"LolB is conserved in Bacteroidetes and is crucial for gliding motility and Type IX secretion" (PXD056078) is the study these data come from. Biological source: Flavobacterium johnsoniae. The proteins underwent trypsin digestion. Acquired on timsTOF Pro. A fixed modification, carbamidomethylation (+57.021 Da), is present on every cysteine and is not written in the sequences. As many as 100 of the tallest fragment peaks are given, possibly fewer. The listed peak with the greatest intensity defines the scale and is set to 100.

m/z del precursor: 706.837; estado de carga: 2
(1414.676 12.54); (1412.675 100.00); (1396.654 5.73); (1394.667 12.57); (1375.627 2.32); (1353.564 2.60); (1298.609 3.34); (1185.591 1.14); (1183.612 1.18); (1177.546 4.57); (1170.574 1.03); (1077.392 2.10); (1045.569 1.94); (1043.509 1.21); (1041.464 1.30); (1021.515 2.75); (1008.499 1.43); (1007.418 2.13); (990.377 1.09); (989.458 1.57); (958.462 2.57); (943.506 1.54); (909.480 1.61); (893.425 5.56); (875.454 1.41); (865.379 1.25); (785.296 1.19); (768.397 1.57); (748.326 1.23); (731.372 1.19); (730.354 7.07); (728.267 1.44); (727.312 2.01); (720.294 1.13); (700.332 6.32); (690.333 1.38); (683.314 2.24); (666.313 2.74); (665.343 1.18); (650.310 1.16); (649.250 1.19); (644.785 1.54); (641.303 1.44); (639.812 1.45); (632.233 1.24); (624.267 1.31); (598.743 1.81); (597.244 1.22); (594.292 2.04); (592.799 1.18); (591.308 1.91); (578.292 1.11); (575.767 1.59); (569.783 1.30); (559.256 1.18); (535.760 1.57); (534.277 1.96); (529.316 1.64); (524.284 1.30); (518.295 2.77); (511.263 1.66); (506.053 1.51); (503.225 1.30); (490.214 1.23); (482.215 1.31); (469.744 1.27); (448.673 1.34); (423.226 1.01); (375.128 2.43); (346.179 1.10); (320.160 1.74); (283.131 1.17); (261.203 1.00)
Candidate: NNYKYPDEELK
Estimated confidence: 90%
Modifications: none; Theoretical neutral mass: 1411.6620 Da; Intensity explained: 51%; Bonds covered: 5 of 10; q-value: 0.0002; Protein: Hypothetical lipoprotein (Fjoh_0008, A5FP15); Position in protein: 90-100; Protein's organism: Flavobacterium johnsoniae; Observed mass: 1411.659 Da; Residues whose order the peaks leave open: P6-K11
Explained peaks: 375.13 (b3-NH3), 503.23 (b4-NH3), 511.26 (y8++), 592.80 (y9++), 641.30 (y10-NH3++), 683.31 (b5), 730.35 (y6), 893.43 (y7), 1007.42 (b8-NH3), 1021.52 (y8), 1298.61 (y10), 1412.68 (p)